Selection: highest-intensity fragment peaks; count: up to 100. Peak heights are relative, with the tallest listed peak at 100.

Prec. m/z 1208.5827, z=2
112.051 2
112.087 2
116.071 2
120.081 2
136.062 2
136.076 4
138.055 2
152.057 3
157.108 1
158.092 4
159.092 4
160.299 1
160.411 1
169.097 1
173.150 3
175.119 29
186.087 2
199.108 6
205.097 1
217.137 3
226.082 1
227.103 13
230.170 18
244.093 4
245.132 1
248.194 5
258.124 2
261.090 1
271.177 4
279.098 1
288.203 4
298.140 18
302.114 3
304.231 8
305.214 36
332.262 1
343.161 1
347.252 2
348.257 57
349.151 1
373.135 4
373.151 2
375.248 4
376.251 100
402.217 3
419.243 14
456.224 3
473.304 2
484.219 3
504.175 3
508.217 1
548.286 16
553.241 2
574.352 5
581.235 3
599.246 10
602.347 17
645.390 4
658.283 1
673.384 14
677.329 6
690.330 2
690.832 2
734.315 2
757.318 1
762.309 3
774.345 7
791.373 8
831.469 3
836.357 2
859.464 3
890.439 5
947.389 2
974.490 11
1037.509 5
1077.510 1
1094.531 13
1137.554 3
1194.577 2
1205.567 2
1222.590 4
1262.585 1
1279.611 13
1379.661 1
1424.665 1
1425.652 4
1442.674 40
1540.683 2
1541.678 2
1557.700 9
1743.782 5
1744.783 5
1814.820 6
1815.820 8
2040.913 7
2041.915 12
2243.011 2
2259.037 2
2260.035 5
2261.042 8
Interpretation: (tmtpro)-APEAWDYGQGFVNEEMIR
Match confidence: 0.99
Elemental formula: C102[13C]7H159N25[15N]2O33S | Precursor error: +0.8 ppm | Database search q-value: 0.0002 | Observed mass: 2415.151 Da | Order not fixed by the main ion series: none
Explained peaks:
112.087  imm(R-NH3)
120.081  imm(F)
136.076  imm(Y)
157.108  y1-H2O
158.092  y1-NH3
159.092  imm(W)
175.119  y1
186.087  int(GQ)
199.108  int(PE-CO)
205.097  int(GF)
217.137  int(MI-CO)
226.082  int(NE-H2O)
227.103  int(PE)
244.093  int(NE)
245.132  int(MI)
258.124  int(AW)
261.090  int(EM)
271.177  y2-NH3
279.098  int(DY)
288.203  y2
298.140  int(PEA)
302.114  int(WD)
305.214  cleaved tag
343.161  int(VNE)
348.257  a1
349.151  int(YGQ)
373.135  int(NEE)
373.151  int(AWD)
376.251  b1
402.217  y3-NH3
419.243  y3
473.304  b2
484.219  int(PEAW)
504.175  int(NEEM)
548.286  y4
574.352  a3
599.246  int(PEAWD)
602.347  b3
645.390  a4
673.384  b4
677.329  y5
762.309  int(PEAWDY)
774.345  y6-NH3
791.373  y6
831.469  a5
859.464  b5
890.439  y7
974.490  b6
1037.509  y8
1077.510  y9-NH3
1094.531  y9
1137.554  b7
1194.577  b8
1205.567  y10-NH3
1222.590  y10
1262.585  y11-NH3
1279.611  y11
1379.661  b10
1424.665  y12-H2O
1425.652  y12-NH3
1442.674  y12
1540.683  y13-NH3
1541.678  y13-NH3 13C
1557.700  y13
1743.782  y14
1744.783  y14 13C
1814.820  y15
1815.820  y15 13C
2040.913  y17
2041.915  y17 13C

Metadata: In terms of species, the sample is from Homo sapiens. Digested with trypsin. Instrument: Orbitrap Exploris 480, HCD.